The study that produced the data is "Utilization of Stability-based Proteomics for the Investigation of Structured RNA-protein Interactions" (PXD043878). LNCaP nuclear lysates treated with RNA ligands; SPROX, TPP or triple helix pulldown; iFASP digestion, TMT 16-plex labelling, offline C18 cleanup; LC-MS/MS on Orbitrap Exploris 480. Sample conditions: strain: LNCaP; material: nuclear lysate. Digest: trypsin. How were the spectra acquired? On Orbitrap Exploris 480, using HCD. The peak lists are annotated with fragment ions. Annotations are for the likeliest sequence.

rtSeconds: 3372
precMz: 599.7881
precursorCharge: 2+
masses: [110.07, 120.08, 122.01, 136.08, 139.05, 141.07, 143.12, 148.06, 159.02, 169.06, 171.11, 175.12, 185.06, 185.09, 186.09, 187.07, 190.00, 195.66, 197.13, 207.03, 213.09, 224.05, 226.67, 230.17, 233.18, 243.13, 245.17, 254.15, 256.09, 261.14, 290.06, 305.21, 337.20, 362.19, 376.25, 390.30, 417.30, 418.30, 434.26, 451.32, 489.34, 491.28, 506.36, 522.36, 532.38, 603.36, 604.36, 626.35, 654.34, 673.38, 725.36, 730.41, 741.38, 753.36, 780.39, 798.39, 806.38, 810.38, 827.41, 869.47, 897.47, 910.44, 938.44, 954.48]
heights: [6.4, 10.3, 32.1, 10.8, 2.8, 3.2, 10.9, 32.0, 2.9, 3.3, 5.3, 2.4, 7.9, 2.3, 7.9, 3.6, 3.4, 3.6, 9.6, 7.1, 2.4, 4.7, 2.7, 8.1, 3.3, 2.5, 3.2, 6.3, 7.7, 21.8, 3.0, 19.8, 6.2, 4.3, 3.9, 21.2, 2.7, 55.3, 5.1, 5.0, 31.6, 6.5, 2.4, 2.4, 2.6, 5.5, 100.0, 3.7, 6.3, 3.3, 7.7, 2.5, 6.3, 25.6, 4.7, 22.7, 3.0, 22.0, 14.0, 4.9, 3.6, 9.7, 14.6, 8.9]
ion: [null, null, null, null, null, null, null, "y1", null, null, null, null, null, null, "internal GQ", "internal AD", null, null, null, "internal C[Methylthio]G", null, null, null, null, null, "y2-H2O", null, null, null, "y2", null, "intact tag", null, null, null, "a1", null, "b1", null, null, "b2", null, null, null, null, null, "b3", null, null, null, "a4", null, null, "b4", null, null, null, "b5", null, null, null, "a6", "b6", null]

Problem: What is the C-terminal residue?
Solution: Glutamate, symbol E.

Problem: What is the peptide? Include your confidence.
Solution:
1) [TMTpro]-IADC[Methylthio]GQLE [secure, 99%]

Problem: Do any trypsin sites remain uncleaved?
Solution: Missed cleavages: none.

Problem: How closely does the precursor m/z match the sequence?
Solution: The deviation from the calculated m/z of 599.7920 is -6.5 ppm.

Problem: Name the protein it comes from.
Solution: Peptidyl-prolyl cis-trans isomerase A (PPIA, P62937), residues 158 to 165.

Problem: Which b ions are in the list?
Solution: b1, b2, b3, b4, b5 and b6.